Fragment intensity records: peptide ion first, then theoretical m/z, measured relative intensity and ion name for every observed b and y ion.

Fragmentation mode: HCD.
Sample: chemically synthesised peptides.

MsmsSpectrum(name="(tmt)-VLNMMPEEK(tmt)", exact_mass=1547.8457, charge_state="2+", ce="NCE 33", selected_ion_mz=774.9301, mz=[329.239, 376.276, 442.323, 505.318, 556.366, 634.361, 687.406, 731.414, 818.447, 862.454, 993.495, 1044.542, 1107.538, 1173.584, 1220.622], intensity=[82, 25, 25, 17, 34, 2, 43, 100, 58, 27, 15, 7, 22, 9, 33], label=["b1", "y1", "b2", "y2", "b3", "y3", "b4", "y4", "b5", "y5", "y6", "b7", "y7", "b8", "y8"])

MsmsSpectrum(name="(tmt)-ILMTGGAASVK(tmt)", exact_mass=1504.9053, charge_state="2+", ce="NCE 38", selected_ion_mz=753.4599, mz=[343.254, 376.276, 456.338, 475.344, 562.376, 587.379, 633.413, 688.427, 704.450, 745.448, 761.472, 802.469, 818.493, 873.507, 919.541, 944.544, 1031.576, 1050.582, 1130.644, 1163.666], intensity=[100, 89, 69, 21, 29, 37, 18, 17, 8, 9, 9, 12, 29, 17, 27, 14, 12, 22, 5, 25], label=["b1", "y1", "b2", "y2", "y3", "b3", "y4", "b4", "y5", "b5", "y6", "b6", "y7", "b7", "y8", "b8", "b9", "y9", "b10", "y10"])

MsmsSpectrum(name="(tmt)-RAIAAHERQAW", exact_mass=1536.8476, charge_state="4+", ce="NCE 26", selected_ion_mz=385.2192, mz=[193.639, 205.097, 229.158, 276.134, 283.847, 285.700, 321.218, 326.861, 356.737, 378.895, 386.271, 413.701, 421.581, 425.266, 445.260, 484.738, 489.788, 560.294, 567.838, 631.868, 641.430, 689.337, 712.467, 826.395], intensity=[3, 22, 2, 5, 10, 2, 10, 2, 48, 50, 3, 4, 79, 20, 100, 4, 9, 16, 9, 4, 4, 30, 7, 1], label=["b1^2+", "y1", "b2^2+", "y2", "b6^3+", "b3^2+", "b4^2+", "b7^3+", "b5^2+", "b8^3+", "b1", "y6^2+", "b9^3+", "b6^2+", "b10^3+", "y8^2+", "b7^2+", "y4", "b8^2+", "b9^2+", "b4", "y5", "b5", "y6"])

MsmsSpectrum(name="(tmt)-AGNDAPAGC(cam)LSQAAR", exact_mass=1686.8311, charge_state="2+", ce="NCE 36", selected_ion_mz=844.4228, mz=[175.119, 246.156, 301.207, 317.193, 358.229, 445.252, 472.272, 532.284, 587.299, 645.368, 658.336, 755.389, 805.398, 826.426, 862.420, 883.447, 933.457, 1030.510, 1043.478, 1101.547, 1156.562, 1216.574, 1243.594, 1330.617, 1371.652, 1387.638, 1442.690, 1513.727], intensity=[16, 2, 15, 3, 5, 1, 7, 4, 100, 3, 33, 3, 1, 8, 8, 7, 4, 38, 11, 81, 5, 7, 5, 3, 4, 14, 3, 8], label=["y1", "y2", "b1", "y3", "b2", "y4", "b3", "y5", "b4", "y6", "b5", "b6", "y7", "b7", "y8", "b8", "y9", "y10", "b9", "y11", "b10", "y12", "b11", "y13", "b12", "y14", "b13", "b14"])

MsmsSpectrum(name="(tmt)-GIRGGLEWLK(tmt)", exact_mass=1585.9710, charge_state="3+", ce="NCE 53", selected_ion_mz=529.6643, mz=[278.692, 287.192, 307.203, 335.714, 376.276, 392.256, 400.276, 456.777, 489.360, 549.817, 556.377, 613.398, 670.420, 675.439, 783.504, 804.482, 912.546, 1031.609, 1098.626], intensity=[12, 49, 3, 11, 100, 7, 41, 36, 53, 3, 5, 2, 4, 11, 3, 2, 16, 2, 2], label=["b3^2+", "b1", "b4^2+", "b5^2+", "y1", "b6^2+", "b2", "b7^2+", "y2", "b8^2+", "b3", "b4", "b5", "y3", "b6", "y4", "b7", "y7", "b8"])

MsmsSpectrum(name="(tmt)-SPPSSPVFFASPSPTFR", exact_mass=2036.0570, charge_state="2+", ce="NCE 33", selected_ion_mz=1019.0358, mz=[175.119, 317.202, 322.187, 414.255, 520.288, 598.340, 676.854, 685.372, 704.373, 791.405, 812.412, 860.938, 862.442, 881.493, 1009.510, 1028.561, 1156.579, 1175.630, 1246.667, 1255.647, 1333.699, 1352.700, 1439.732, 1526.764, 1623.817, 1720.869], intensity=[7, 65, 2, 2, 4, 5, 2, 10, 8, 6, 4, 100, 7, 3, 7, 4, 5, 2, 3, 1, 3, 9, 2, 2, 3, 9], label=["y1", "b1", "y2", "b2", "y4", "b4", "y12^2+", "b5", "y6", "y7", "y15^2+", "y16^2+", "y8", "b7", "y9", "b8", "y10", "b9", "b10", "y11", "b11", "y12", "y13", "y14", "y15", "y16"])

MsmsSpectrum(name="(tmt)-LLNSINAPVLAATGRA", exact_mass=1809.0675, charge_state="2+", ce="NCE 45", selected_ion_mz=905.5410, mz=[343.254, 456.338, 475.262, 546.299, 570.381, 657.413, 659.383, 770.497, 855.505, 884.540, 926.542, 955.577, 1040.585], intensity=[100, 36, 15, 6, 42, 48, 8, 16, 21, 31, 6, 23, 6], label=["b1", "b2", "y5", "y6", "b3", "b4", "y7", "b5", "y9", "b6", "y10", "b7", "y11"])